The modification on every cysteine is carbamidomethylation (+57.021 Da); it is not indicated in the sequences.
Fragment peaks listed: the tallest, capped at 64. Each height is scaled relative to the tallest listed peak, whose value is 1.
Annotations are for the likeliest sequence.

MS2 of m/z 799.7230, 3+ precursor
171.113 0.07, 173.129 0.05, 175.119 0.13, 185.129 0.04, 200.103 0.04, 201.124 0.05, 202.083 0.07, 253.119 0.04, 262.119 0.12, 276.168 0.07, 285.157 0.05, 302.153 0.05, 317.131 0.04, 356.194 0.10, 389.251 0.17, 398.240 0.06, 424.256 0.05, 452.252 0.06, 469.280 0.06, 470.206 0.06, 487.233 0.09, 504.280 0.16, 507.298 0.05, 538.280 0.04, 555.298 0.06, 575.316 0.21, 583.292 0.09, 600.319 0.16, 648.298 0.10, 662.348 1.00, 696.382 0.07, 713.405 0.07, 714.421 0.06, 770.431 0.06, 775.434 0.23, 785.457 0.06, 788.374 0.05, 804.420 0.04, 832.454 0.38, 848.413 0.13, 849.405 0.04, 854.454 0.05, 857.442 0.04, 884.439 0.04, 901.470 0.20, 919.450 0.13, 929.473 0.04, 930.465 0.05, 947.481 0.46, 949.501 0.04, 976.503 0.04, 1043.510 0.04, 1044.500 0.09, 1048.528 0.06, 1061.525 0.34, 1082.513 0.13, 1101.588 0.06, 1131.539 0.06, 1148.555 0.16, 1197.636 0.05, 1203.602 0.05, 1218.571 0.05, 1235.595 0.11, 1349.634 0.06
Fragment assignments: y1 175.119, y2 276.168, y3 389.251, y4 504.280, y5 575.316, y6 662.348, y7 775.434, y8 832.454, y9 947.481, y10 1061.525, y11 1148.555, y12 1235.595, y13 1349.634, b2 171.113, b4 398.240, b5 469.280, b6 600.319, b7 713.405, b8 770.431, b9 901.470, b10 1048.528, y9-18 929.473, y10-18 1043.510, y10-17 1044.500, y11-17 1131.539, y12-17 1218.571, b5-17 452.252, b6-17 583.292, b7-17 696.382, b9-17 884.439, IS-28 internal 173.129, IS internal 201.124, NS internal 202.083, FN internal 262.119, GLN internal 285.157, MLG internal 302.153, NAM internal 317.131, GLNA internal 356.194, y9-18 M+1 930.465
Potential peptides:
1) IGLNAMLGMFNSSNN[+0.9840]GISADLTR: secure
Mods: deamidation on N15
Precursor mass error: +0.3 ppm
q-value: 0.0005
From protein: High frequency lysogenization protein HflD homolog (hflD, Q7N3B4)
Protein's organism: Photorhabdus laumondii
Stretches of unproven order: I1-G2, L3-N4

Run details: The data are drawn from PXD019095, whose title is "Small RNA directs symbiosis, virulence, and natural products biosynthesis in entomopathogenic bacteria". The sample derives from Photorhabdus laumondii. The peptides come from proteins digested with trypsin. The mass spectrometer was Q Exactive.